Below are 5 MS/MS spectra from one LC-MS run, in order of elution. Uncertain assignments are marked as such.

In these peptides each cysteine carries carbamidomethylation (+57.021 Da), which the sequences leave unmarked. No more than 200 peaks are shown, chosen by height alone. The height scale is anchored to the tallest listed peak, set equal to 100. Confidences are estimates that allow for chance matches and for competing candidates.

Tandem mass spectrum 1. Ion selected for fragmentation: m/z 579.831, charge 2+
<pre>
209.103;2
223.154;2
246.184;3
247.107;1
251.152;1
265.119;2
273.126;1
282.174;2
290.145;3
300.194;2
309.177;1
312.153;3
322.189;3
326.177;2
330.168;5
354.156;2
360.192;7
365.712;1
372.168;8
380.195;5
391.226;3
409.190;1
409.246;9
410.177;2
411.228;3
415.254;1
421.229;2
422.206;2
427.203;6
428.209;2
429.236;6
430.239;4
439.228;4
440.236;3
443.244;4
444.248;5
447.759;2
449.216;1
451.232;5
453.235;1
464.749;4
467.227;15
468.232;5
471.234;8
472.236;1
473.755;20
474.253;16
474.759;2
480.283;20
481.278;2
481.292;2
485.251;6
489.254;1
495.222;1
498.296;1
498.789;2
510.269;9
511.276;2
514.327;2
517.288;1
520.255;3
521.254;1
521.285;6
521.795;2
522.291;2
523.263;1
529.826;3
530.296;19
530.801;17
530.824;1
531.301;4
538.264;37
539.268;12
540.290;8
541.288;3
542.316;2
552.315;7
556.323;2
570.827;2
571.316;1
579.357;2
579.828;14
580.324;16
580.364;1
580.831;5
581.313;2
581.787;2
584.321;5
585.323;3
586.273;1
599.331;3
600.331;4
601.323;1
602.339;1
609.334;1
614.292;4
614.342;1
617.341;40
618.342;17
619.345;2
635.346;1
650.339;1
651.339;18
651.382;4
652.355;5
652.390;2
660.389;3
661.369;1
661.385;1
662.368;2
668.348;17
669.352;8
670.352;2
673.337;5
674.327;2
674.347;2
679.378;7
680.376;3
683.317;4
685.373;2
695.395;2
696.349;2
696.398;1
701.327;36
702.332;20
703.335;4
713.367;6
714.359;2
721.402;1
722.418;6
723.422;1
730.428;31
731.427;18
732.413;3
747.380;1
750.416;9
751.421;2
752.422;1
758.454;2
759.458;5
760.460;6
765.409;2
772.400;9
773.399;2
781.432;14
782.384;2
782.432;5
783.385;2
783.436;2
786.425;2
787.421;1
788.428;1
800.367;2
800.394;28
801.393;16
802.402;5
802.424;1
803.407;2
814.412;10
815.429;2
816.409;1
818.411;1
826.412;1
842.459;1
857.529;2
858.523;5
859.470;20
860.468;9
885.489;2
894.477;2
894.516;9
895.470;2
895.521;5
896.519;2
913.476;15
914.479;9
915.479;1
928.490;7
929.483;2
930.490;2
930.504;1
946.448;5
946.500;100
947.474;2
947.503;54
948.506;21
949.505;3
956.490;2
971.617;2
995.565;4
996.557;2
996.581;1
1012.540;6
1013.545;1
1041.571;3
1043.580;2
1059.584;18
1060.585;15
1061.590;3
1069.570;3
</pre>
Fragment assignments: no assignments
Proposed peptide: no reliable match

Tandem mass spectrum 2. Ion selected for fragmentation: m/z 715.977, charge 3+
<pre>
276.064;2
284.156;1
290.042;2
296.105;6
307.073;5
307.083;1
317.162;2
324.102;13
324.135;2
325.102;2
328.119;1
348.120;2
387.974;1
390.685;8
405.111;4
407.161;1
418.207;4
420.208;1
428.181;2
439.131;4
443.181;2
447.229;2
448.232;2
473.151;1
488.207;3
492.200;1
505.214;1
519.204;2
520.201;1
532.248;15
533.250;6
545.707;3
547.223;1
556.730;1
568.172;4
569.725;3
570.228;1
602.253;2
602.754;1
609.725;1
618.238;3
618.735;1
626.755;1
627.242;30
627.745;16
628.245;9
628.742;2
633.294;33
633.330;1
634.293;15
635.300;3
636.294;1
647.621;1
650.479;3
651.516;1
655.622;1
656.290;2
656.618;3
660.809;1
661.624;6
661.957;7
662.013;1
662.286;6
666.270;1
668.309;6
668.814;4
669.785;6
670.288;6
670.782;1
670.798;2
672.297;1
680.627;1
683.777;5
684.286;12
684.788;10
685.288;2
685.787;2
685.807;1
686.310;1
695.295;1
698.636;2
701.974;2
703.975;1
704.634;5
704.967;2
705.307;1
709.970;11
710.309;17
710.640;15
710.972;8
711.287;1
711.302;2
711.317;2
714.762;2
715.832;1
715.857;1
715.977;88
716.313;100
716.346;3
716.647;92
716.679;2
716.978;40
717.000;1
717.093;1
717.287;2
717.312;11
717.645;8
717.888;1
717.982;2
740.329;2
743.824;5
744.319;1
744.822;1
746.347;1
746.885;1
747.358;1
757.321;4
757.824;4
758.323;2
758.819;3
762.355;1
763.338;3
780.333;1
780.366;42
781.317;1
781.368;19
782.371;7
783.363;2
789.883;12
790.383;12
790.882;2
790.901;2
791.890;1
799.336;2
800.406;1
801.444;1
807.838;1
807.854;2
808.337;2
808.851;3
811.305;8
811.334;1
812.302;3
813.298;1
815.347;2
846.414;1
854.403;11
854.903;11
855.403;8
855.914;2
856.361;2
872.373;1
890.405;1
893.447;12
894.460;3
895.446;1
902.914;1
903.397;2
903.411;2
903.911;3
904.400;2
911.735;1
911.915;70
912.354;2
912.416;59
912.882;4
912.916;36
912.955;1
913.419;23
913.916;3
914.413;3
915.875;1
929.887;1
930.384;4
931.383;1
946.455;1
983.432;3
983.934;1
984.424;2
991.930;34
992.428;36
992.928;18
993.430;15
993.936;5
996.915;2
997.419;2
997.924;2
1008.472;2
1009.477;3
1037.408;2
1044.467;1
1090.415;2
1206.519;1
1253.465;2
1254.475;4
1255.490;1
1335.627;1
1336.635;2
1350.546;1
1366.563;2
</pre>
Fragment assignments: no assignments
Proposed peptide: no reliable match

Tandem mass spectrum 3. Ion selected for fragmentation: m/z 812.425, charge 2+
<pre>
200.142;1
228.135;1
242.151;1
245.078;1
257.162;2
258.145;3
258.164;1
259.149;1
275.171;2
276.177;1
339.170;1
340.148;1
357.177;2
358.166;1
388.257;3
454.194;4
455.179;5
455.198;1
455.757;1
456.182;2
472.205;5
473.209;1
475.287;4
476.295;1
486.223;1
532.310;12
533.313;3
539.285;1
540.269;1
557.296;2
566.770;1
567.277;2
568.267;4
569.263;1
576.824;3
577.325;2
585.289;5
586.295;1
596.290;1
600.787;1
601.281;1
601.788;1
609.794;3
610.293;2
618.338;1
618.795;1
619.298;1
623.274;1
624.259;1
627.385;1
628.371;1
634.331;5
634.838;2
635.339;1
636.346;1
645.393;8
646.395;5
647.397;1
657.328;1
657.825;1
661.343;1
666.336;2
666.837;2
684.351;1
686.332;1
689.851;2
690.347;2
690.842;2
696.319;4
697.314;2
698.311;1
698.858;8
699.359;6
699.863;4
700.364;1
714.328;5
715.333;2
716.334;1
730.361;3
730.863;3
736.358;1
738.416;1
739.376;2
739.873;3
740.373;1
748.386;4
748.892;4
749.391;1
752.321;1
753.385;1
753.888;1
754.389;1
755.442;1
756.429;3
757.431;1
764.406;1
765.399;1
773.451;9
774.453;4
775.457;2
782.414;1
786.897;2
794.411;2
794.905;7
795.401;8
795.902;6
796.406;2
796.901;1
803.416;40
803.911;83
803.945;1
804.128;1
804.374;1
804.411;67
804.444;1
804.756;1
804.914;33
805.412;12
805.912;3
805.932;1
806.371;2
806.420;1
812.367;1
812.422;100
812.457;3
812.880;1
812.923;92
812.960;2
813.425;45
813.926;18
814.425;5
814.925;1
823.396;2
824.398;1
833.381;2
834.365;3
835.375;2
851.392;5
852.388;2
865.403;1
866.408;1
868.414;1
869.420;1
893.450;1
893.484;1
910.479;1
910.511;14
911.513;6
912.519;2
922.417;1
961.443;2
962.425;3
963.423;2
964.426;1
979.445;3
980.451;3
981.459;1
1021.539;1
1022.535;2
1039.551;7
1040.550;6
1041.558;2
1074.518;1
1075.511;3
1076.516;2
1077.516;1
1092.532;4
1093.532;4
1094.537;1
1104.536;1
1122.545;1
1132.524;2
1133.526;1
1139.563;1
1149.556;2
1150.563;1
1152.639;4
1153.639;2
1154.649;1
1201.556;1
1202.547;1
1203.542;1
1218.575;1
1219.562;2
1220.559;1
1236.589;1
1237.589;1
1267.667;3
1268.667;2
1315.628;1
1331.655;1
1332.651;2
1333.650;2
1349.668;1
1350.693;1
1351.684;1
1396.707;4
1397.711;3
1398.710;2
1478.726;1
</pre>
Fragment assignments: no assignments
Proposed peptide: no peptide assigned

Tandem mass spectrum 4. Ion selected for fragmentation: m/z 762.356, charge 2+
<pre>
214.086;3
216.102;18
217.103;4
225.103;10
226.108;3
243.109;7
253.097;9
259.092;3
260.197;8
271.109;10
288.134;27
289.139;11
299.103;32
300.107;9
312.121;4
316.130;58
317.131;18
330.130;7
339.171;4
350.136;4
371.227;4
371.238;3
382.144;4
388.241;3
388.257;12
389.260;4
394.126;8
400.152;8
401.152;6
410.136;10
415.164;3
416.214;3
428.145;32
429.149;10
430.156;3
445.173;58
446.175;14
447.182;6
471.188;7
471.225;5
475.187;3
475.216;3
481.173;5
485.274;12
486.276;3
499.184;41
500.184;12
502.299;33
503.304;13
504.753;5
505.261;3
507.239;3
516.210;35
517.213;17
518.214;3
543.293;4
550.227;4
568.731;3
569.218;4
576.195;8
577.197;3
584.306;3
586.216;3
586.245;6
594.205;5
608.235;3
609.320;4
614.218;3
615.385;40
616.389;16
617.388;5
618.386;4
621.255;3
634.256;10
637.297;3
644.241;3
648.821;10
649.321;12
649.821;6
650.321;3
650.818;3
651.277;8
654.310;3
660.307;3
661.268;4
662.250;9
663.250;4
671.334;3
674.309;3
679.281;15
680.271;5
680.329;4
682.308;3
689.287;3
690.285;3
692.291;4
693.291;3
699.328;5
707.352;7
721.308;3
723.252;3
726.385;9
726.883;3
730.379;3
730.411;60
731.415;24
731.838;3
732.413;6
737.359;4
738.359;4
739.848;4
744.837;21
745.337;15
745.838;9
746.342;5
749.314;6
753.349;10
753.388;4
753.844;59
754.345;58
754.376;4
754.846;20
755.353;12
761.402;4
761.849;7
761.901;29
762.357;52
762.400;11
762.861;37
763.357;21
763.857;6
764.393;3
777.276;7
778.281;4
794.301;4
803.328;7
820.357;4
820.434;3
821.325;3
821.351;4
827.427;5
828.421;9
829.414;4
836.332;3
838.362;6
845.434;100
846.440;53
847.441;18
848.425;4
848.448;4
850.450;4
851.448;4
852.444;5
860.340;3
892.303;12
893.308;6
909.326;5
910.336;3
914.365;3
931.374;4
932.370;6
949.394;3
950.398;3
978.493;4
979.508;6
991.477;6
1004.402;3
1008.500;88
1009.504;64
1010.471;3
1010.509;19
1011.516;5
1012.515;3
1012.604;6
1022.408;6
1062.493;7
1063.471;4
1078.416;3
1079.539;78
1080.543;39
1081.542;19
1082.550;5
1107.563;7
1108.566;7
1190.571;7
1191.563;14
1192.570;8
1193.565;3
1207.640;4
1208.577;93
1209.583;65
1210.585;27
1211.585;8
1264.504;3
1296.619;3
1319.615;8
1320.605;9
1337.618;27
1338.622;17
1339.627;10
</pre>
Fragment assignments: no assignments
Proposed peptide: unknown

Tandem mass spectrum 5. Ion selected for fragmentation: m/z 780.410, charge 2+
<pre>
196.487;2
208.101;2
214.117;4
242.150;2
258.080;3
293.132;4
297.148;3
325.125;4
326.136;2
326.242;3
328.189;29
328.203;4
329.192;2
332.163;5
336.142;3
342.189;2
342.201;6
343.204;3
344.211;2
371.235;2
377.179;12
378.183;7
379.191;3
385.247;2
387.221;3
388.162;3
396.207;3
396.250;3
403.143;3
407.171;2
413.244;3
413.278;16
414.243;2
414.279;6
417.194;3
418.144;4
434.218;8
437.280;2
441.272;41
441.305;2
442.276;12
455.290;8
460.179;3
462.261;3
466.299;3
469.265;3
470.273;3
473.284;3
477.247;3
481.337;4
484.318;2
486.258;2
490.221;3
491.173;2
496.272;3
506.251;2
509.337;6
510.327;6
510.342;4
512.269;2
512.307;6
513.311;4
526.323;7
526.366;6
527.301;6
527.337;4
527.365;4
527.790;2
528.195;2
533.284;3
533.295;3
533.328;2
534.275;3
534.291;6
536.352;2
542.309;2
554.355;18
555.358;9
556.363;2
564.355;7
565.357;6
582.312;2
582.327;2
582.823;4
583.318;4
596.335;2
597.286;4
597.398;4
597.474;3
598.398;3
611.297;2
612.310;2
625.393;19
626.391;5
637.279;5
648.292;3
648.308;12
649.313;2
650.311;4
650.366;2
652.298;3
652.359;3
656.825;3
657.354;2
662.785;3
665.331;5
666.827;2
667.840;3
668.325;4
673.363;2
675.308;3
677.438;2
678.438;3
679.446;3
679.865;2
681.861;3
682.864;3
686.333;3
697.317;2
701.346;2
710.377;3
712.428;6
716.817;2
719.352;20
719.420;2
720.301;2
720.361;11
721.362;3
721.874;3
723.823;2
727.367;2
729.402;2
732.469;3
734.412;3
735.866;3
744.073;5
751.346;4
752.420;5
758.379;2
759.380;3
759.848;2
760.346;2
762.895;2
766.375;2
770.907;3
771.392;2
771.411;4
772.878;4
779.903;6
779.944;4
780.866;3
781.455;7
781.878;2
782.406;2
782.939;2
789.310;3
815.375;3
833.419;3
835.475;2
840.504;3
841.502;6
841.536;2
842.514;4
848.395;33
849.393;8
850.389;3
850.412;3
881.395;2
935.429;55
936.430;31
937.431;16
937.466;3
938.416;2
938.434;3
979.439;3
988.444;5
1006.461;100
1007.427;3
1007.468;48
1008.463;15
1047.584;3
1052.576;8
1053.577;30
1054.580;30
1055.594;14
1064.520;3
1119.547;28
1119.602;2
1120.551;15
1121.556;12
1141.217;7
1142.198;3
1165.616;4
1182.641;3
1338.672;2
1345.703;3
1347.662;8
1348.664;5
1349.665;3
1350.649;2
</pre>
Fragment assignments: 434.218 = y3 +VCR | 533.284 = y4 +V | 648.308 = y5 +D | 719.352 = y6 +A | 848.395 = y7 +E | 935.429 = y8 +S | 1006.461 = y9 +A | 1119.547 = y10 +L | 1347.662 = y12 +DL | 328.189 = b3 +LVD | 441.272 = b4 +L | 554.355 = b5 +L | 625.393 = b6 +A | 712.428 = b7 +S | 417.194 = y3-NH3 | 701.346 = y6-H2O | 988.444 = y9-H2O | 665.331 = y12-H2O++ | 536.352 = b5-H2O | 413.278 = a4 | 597.398 = a6 | 771.411 = precursor-H2O++ | 342.201 = int. DLL | 385.247 = int. LLAS | 329.192 = b3 M+1 | 343.204 = int. DLL M+1 | 414.279 = a4 M+1 | 442.276 = b4 M+1 | 555.358 = b5 M+1 | 556.363 = b5 M+2 | 598.398 = a6 M+1 | 626.391 = b6 M+1 | 649.313 = y5 M+1 | 720.361 = y6 M+1 | 721.362 = y6 M+2 | 849.393 = y7 M+1 | 850.389 = y7 M+2 | 936.430 = y8 M+1 | 937.431 = y8 M+2 | 938.434 = y8 M+3 | 1007.468 = y9 M+1 | 1008.463 = y9 M+2 | 1120.551 = y10 M+1 | 1121.556 = y10 M+2 | 1348.664 = y12 M+1 | 1349.665 = y12 M+2
Proposed peptide: LVDLLASEADVVCR (prob. 75%) / none of these (prob. 25%)

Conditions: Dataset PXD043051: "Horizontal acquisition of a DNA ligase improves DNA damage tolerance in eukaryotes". Sample organism: Adineta vaga. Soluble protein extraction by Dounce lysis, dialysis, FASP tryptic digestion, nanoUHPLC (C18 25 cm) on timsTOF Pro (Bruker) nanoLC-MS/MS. The sample: material: whole animal soluble protein extract. For digestion, trypsin was used. For these measurements the instrument was timsTOF Pro.